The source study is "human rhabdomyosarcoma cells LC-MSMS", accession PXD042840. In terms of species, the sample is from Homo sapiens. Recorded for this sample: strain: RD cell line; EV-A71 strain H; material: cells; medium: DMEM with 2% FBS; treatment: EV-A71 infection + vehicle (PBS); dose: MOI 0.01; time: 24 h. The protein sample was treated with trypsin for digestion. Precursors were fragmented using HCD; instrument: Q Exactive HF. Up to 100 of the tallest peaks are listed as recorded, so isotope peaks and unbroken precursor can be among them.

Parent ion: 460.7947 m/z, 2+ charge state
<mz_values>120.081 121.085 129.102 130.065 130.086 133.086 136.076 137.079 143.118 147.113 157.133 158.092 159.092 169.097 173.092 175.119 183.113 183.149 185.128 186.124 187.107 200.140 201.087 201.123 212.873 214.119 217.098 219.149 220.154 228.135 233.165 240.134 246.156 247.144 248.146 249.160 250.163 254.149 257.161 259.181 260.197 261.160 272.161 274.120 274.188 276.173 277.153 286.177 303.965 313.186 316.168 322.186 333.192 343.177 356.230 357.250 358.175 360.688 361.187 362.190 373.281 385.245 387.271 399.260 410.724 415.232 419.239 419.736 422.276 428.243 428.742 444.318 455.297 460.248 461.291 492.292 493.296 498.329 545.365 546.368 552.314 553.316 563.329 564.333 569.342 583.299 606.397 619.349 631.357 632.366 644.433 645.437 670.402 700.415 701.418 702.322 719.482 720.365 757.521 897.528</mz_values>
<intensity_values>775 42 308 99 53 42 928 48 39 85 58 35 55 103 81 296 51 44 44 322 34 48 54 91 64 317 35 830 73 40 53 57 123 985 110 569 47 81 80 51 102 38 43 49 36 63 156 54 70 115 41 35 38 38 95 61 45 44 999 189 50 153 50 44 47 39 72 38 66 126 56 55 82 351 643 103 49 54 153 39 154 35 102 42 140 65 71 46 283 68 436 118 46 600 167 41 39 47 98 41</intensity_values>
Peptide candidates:
1. YLVTALIK 99%
Precursor error: +0.6 ppm | Intensity explained: 25% | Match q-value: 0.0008 | Species: Homo sapiens | Neutral mass: 919.575 Da | Order taken from the database: none
Identified fragments: 129.102 is y(1)-H2O, 130.086 is y(1)-NH3, 136.076 is immonium Y, 137.079 is immonium Y isotope, 147.113 is y(1), 249.160 is a(2), 250.163 is a(2) isotope, 254.149 is internal VTA-H2O, 260.197 is y(2), 272.161 is internal VTA, 277.153 is b(2), 286.177 is internal TAL, 373.281 is y(3), 385.245 is internal LVTA, 399.260 is internal TALI, 444.318 is y(4), 545.365 is y(5), 546.368 is y(5) isotope, 644.433 is y(6), 645.437 is y(6) isotope, 757.521 is y(7)